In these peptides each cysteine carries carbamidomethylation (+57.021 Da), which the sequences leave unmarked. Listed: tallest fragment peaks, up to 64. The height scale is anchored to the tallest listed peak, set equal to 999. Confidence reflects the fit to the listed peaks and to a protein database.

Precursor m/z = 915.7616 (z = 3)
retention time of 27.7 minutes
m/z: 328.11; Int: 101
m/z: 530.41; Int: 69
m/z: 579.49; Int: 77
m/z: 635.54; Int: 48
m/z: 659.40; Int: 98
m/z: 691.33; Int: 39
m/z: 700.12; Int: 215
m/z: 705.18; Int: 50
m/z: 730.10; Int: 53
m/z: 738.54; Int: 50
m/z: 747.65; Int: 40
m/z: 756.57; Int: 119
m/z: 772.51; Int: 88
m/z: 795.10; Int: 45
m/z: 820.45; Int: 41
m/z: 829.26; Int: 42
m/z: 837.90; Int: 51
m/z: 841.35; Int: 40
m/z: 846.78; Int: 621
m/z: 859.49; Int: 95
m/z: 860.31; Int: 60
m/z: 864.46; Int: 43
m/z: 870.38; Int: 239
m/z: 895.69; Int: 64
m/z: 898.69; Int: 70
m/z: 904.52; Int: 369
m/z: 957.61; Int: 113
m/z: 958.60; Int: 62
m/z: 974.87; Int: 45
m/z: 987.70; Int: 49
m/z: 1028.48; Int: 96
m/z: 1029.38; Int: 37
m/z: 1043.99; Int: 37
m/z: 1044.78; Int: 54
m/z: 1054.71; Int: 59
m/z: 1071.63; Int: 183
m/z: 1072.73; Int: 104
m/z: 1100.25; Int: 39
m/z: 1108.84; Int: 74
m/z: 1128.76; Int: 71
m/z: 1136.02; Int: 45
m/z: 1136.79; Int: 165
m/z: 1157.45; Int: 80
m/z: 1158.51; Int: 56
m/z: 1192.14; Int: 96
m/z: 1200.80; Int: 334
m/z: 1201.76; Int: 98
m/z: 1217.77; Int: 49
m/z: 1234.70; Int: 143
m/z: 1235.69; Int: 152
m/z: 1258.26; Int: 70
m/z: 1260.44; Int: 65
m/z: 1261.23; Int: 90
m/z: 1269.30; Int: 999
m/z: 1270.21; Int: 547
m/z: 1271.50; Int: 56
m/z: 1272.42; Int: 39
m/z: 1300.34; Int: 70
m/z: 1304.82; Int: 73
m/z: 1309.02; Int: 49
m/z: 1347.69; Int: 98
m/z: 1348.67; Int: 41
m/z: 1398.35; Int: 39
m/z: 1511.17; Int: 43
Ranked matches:
  HAHECYDDEIQLYNGQIENLRK, 99%
PTMs: only the fixed ones
Elemental formula: C117H177N35O40S
Theoretical neutral mass: 2744.2613 Da
Error: +0.6 ppm
Share of listed intensity explained: 59%
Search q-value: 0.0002
Protein: Filensin (Bfsp1, Q02435)
Residues: 248-269
Stretches of unproven order: C5-D8, G15-Q16, N19-R21
Peak labels:
b3-H2O 328.11
y4 530.41
y5 659.40
b11²⁺ 700.12
y12²⁺ 738.54
b12²⁺ 756.57
y6 772.51
b13²⁺ 837.90
y20³⁺ 846.78
y14²⁺ 859.49
y21³⁺ 870.38
y8 957.61
y8 13C 958.60
b8 1028.48
b8 13C 1029.38
b17²⁺ 1043.99
y9 1071.63
y9 13C 1072.73
y18²⁺ 1136.02
b9 1157.45
b9 13C 1158.51
y19²⁺ 1200.80
y10 1234.70
y20²⁺ 1269.30
b21²⁺ 1300.34
y21²⁺ 1304.82
y11 1347.69
y11 13C 1348.67

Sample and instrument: The sample material stems from Rattus norvegicus. The digestion used trypsin. The measurements were made on LTQ Orbitrap Velos. Expect fragment mass errors of up to 0.5 m/z.